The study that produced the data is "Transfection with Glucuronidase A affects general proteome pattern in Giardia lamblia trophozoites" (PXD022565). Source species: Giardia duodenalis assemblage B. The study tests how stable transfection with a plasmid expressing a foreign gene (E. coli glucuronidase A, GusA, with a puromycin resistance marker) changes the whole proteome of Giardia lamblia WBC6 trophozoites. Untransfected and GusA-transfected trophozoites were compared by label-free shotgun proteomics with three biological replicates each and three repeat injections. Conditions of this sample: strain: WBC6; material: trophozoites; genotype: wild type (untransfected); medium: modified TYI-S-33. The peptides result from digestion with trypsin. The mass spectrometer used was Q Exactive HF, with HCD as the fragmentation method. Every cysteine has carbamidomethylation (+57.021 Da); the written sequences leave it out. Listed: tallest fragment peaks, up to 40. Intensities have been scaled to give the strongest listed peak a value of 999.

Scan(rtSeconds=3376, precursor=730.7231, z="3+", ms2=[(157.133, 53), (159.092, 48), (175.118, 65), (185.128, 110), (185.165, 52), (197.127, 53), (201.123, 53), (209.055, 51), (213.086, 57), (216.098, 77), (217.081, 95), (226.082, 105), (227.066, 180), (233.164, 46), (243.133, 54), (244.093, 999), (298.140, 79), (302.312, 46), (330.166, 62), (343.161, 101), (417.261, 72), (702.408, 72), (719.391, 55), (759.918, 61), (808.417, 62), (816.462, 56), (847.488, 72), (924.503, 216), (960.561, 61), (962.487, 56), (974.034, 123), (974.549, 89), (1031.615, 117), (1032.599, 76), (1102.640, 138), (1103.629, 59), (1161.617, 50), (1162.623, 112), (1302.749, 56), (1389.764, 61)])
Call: DQVSELESSLAALKDELSKK - 0.99
Formula: C93H160N24O36 | Theoretical neutral mass: 2189.1427 Da | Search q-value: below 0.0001 | Precursor neutral mass: 2189.147 Da
Fragment matches: 157.133 = internal-LA-CO, 185.128 = internal-LA, 201.123 = internal-SL, 216.098 = a2, 217.081 = internal-SE, 226.082 = b2-H2O, 227.066 = b2-NH3, 243.133 = internal-EL, 244.093 = b2, 330.166 = internal-SEL, 343.161 = b3, 719.391 = y6, 759.918 = y14++, 816.462 = y15++, 847.488 = y7, 924.503 = y17++, 960.561 = y8, 974.034 = y18++, 1031.615 = y9, 1102.640 = y10, 1302.749 = y12